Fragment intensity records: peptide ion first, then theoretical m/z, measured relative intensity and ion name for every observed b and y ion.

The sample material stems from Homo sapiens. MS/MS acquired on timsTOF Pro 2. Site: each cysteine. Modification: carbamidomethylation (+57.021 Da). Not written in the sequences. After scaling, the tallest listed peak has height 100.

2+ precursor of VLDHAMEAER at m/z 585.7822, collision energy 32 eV
x=465.246 y=61 "b4"
x=504.241 y=100 "y4"
x=536.283 y=71 "b5"
x=635.282 y=60 "y5"
x=667.323 y=58 "b6"
x=706.319 y=66 "y6"
x=843.378 y=91 "y7"
x=958.405 y=81 "y8"

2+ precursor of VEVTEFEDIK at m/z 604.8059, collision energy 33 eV
x=229.118 y=49 "b2"
x=260.197 y=27 "y2"
x=328.187 y=11 "b3"
x=375.224 y=27 "y3"
x=429.234 y=16 "b4"
x=504.266 y=36 "y4"
x=558.277 y=14 "b5"
x=651.335 y=48 "y5"
x=705.345 y=12 "b6"
x=780.377 y=54 "y6"
x=834.388 y=14 "b7"
x=881.425 y=100 "y7"
x=949.415 y=13 "b8"
x=980.494 y=99 "y8"
x=1062.499 y=6 "b9"
x=1109.536 y=20 "y9"

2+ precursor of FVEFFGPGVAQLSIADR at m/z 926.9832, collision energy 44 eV
x=247.144 y=76 "b2"
x=361.183 y=73 "y3"
x=376.187 y=61 "b3"
x=523.255 y=65 "b4"
x=561.299 y=36 "y5"
x=670.324 y=43 "b5"
x=674.383 y=66 "y6"
x=727.345 y=47 "b6"
x=802.442 y=71 "y7"
x=873.479 y=93 "y8"
x=881.419 y=36 "b8"
x=972.547 y=37 "y9"
x=980.488 y=24 "b9"
x=1029.569 y=62 "y10"
x=1126.621 y=47 "y11"
x=1183.643 y=100 "y12"
x=1292.667 y=11 "b12"
x=1330.711 y=86 "y13"
x=1492.783 y=28 "b14"
x=1606.822 y=28 "y15"

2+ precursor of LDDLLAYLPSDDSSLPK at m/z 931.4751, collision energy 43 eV
x=344.145 y=84 "b3"
x=457.229 y=80 "b4"
x=804.414 y=100 "b7"
x=848.400 y=48 "y8"
x=917.498 y=88 "b8"
x=945.452 y=76 "y9"
x=1058.536 y=27 "y10"
x=1221.600 y=75 "y11"
x=1405.721 y=54 "y13"